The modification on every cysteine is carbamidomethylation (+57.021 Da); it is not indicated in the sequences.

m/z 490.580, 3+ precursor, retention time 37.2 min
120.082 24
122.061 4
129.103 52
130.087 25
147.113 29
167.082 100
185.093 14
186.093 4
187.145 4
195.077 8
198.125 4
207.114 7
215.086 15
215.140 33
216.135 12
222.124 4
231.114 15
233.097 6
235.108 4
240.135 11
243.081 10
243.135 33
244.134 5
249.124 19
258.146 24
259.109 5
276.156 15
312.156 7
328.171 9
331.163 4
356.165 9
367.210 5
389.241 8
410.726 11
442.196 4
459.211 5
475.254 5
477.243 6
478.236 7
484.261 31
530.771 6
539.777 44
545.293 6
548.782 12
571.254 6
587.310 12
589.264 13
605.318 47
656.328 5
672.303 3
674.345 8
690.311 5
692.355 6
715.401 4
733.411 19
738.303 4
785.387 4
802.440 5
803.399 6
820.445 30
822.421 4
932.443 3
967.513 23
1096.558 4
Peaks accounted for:
147.11	y1
276.16	y2
389.24	y3
605.32	y5
733.41	y6
367.21	y6++
820.45	y7
410.73	y7++
967.51	y8
484.26	y8++
1096.56	y9
548.78	y9++
129.10	y1-H2O
130.09	y1-NH3
258.15	y2-H2O
587.31	y5-H2O
715.40	y6-H2O
802.44	y7-H2O
475.25	y8-H2O++
539.78	y9-H2O++
243.08	b2-H2O
356.17	b3-H2O
233.10	a2
187.15	int. TL-CO
198.13	int. SK-H2O
207.11	int. FS-CO
215.14	int. TL
216.14	int. SK
235.11	int. FS
243.14	int. IQ(deam)
331.16	int. SKD
459.21	int. DTLE
478.24	int. FSKD
120.08	Imm-F
Peptide: EMIQ(deam)FSKDTLEK
Chance of being right: 0.99
Explained intensity: 65%
Protein match: Histone-lysine N-methyltransferase SMYD1 (SMYD1, Q8NB12)
Residues: 304-315
Precursor neutral mass: 1468.718 Da

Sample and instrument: Sample from Homo sapiens. Proteolysis: trypsin. MS/MS fragmentation: HCD.